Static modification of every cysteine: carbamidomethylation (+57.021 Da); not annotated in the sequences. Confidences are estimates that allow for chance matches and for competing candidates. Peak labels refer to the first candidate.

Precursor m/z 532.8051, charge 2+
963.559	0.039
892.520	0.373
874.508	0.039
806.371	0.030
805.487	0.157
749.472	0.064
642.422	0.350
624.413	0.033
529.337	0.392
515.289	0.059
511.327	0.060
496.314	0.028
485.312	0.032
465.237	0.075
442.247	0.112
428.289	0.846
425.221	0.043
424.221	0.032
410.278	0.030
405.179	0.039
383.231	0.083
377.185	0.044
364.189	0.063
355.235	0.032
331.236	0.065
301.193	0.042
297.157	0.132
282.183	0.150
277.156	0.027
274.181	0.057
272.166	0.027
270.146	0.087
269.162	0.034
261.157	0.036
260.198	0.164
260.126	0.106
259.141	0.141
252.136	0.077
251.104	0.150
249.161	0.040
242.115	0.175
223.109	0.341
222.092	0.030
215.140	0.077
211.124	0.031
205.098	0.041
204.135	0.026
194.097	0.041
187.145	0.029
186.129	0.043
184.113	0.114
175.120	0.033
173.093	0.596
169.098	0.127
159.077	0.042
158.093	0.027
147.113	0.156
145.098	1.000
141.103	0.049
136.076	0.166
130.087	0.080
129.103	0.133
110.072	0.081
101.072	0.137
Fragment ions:
y1-H2O+ 129.103
y1-NH3+ 130.087
imm(Y) 136.076
int. PA-CO 141.103
a2+ 145.098
y1+ 147.113
int. AS 159.077
int. PA 169.098
b2+ 173.093
int. IT-CO 187.145
int. IT 215.140
int. SY-CO 223.109
b3-H2O+ 242.115
int. YI-CO 249.161
int. SY 251.104
int. TPA-H2O 252.136
b3+ 260.126
y2+ 260.198
int. TPA 270.146
int. YI 277.156
int. PAL 282.183
y3+ 331.236
int. SYI 364.189
int. ITPA 383.231
b4-H2O+ 405.179
y4-H2O+ 410.278
y4+ 428.289
int. SYIT 465.237
y5-H2O+ 511.327
y5+ 529.337
y6-H2O+ 624.413
y6+ 642.422
y7+ 805.487
y8-H2O+ 874.508
y8+ 892.520
y9+ 963.559
Sequence: TASYITPALK 0.99
Error: +4.0 ppm; Explained intensity: 81%; From protein: Alpha-aminoadipic semialdehyde synthase, mitochondrial (AASS, Q9UDR5); Location: 575-584; Species: Homo sapiens; Observed mass: 1063.596 Da; Residues whose order the peaks leave open: none

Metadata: The sample analysed here came from Homo sapiens. Conditions of this sample: clinical group: histologically normal; time: adult; material: liver; extract: basic reversed-phase peptide fractionation; method: basic reversed-phase fractionation, LTQ Orbitrap Velos; fraction: 08. Dissociation method: HCD.